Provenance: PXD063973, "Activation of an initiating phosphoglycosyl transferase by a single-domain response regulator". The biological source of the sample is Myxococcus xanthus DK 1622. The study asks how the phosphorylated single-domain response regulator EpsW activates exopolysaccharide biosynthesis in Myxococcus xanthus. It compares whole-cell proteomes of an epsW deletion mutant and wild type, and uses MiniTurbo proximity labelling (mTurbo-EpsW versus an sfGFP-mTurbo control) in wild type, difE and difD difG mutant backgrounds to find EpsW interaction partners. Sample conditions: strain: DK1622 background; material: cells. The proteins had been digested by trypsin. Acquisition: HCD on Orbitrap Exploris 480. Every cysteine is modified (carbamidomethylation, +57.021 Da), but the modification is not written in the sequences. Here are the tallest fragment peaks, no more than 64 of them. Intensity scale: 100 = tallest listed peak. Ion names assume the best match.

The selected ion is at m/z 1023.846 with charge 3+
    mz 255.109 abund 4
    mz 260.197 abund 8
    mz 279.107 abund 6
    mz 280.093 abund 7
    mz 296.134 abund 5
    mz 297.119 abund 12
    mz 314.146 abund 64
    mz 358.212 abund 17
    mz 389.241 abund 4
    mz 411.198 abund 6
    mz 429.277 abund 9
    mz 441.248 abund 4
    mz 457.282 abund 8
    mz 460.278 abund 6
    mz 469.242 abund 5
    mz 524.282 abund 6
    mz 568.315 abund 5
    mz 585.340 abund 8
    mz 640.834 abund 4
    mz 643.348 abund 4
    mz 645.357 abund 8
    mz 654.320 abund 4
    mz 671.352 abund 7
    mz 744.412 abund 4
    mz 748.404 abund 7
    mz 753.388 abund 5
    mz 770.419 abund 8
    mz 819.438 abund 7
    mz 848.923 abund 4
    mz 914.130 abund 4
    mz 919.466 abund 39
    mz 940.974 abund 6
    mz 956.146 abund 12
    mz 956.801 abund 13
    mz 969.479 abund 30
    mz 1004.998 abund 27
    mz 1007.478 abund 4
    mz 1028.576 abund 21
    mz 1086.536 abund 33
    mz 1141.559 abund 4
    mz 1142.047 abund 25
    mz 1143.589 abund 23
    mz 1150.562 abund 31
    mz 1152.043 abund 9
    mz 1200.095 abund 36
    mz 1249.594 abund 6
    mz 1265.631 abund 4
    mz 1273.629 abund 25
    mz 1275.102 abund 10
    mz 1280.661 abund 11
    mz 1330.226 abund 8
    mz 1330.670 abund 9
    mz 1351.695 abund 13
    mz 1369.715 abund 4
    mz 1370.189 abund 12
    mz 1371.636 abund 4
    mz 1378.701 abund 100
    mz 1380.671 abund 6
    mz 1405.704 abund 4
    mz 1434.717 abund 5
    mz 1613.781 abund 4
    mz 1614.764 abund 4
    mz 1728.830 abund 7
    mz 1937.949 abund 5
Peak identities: y2 260.20, y3 389.24, y4 460.28, y6 645.36, y10 1028.58, y11 1143.59, y12 1280.66, y12^2 640.83, y13 1351.70, y18^2 940.97, y19 1937.95, y19^2 969.48, y20^2 1005.00, y21^2 1086.54, y22^2 1150.56, y23^2 1200.10, y24^2 1273.63, y26^2 1378.70, y26^3 919.47, b3 314.15, b4 411.20, b5 524.28, b6 671.35, b7 770.42, y22-H2O^2 1141.56, y22-NH3^2 1142.05, y26-NH3^2 1370.19, b3-H2O 296.13, b3-NH3 297.12, b6-NH3 654.32, b7-NH3 753.39, internal PLF 358.21, internal NLVN 441.25, internal PLFV 457.28, internal PLFVQ 585.34, internal PLFVQY 748.40
What it could be: {"NAQPLFVQYAGGQCAIAHN[+0.9840]GNLVNAAELK": "high, 98%"}
Modified residues: deamidation on N19
Calculated mass: 3068.5138 Da
Residues the ladder does not order: N1-Q3, G12-I16, G20-V23, N24-A25, L28-K29